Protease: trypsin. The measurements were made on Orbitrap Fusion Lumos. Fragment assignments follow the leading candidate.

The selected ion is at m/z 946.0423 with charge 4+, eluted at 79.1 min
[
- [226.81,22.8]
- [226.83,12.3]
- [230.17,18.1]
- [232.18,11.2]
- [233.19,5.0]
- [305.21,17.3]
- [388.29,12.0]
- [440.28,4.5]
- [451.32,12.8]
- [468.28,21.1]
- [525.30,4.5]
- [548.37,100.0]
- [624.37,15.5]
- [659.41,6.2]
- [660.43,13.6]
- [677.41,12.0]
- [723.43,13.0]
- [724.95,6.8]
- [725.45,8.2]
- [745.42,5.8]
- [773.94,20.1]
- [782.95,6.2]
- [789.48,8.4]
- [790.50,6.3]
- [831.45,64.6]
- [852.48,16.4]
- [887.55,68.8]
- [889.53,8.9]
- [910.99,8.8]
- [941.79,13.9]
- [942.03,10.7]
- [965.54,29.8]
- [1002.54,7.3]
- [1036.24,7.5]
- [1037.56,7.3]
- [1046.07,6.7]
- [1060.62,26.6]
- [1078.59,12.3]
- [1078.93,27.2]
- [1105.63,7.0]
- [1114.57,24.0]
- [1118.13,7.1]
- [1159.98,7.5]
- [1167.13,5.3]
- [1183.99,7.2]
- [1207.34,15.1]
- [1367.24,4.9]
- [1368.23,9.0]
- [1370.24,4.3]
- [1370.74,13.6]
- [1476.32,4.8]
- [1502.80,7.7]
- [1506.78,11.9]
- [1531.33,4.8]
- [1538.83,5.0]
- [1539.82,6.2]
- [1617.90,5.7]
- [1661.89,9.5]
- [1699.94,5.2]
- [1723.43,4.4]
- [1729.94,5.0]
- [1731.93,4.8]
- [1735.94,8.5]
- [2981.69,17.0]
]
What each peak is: {"y_1 +K(tmtpro)": 451.32, "y_2 +P": 548.37, "y_3 +E": 677.41, "y_4 +L": 790.50, "y_5 +P": 887.55, "y_6^2 +K(tmtpro)": 660.43, "y_7^2 +E": 724.95, "y_8^2 +E": 789.48, "y_10^2 +SL": 889.53, "y_14^2": 1060.62, "y_15^2 +N(deam)": 1118.13, "b_1 +(tmtpro)-Y": 468.28, "b_2 +G": 525.30, "b_3 +V": 624.37, "b_4 +V": 723.43, "b_5 +E": 852.48, "b_7 +FD": 1114.57, "b_8^2 +K(tmtpro)": 773.94, "b_9 +N(deam)": 1661.89, "b_9^2": 831.45, "b_13^2": 1002.54, "b_14^2 +S": 1046.07, "b_16^2 +LE": 1167.13, "b_18^3 +EK(tmtpro)": 965.54, "b_21^3 +PLE": 1078.59, "y_3-18": 659.41, "a_1": 440.28, "precursor-17^4": 941.79, "whole tag": 305.21, "y_7^2+i": 725.45, "precursor-17^4+i": 942.03, "b_21^3+i": 1078.93}
Putative peptide: (tmtpro)-YGVVEFDK(tmtpro)N(deam)GTAISLEEK(tmtpro)PLEPK(tmtpro) [99%]
Modified residues: a TMTpro tag on the N-terminus, a TMTpro tag on K8, deamidation on N9, a TMTpro tag on K18 and a TMTpro tag on K23; Elemental formula: C148[13C]28H282N30[15N]8O51; Calculated mass: 3780.1343 Da; Precursor mass error: +1.5 ppm; Measured neutral mass: 3780.140 Da; Order taken from the database: F6-D7, G10-I13